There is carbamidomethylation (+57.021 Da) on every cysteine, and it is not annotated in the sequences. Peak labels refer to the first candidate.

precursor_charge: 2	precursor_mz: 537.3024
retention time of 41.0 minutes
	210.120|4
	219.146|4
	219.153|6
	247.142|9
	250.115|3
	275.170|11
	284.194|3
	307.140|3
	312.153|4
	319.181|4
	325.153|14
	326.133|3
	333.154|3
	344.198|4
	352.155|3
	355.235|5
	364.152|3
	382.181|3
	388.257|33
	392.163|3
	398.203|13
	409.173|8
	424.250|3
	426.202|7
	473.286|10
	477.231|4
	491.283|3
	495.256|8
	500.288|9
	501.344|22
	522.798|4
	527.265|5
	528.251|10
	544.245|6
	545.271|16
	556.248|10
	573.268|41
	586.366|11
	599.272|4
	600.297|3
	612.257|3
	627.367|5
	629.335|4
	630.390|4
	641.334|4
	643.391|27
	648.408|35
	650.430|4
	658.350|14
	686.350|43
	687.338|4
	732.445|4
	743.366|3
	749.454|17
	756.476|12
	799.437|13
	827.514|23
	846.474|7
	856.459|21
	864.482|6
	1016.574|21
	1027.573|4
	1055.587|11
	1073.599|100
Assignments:
mz,ion
275.170,y3+ +GAK
388.257,y4+ +L
501.344,y5+ +L
648.408,y6+ +F
749.454,y7+ +T
846.474,y8+ +D[Dehydrated]
1016.574,y10+ +GL
325.153,b4+
426.202,b5+ +T
573.268,b6+ +F
686.350,b7+ +L
799.437,b8+ +L
856.459,b9+ +G
500.288,y10-NH3++
210.120,b3-H2O+
307.140,b4-H2O+
398.203,a5+
545.271,a6+
1073.599,p+
355.235,internal-LLGA
First choice: GGLD[Dehydrated]TFLLGAK
Certainty: 30%

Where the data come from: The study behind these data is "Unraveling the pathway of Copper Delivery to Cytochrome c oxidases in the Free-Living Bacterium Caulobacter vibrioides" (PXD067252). Organism of origin: Caulobacter vibrioides NA1000. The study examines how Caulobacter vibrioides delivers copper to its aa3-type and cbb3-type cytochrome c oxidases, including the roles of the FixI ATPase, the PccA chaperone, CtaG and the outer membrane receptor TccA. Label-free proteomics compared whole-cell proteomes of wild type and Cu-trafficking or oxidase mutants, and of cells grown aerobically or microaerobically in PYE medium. Washed cell pellets lysed by pressure disruption with 0.01% SDS; FASP with DTT/iodoacetamide and overnight trypsin digestion; nanoElute C18 25 cm nano-LC coupled to timsTOF Pro, DDA-PASEF, Mascot search. Sample details: strain: NA1000; material: whole cells. Digest: trypsin. What were the spectra measured on? timsTOF Pro.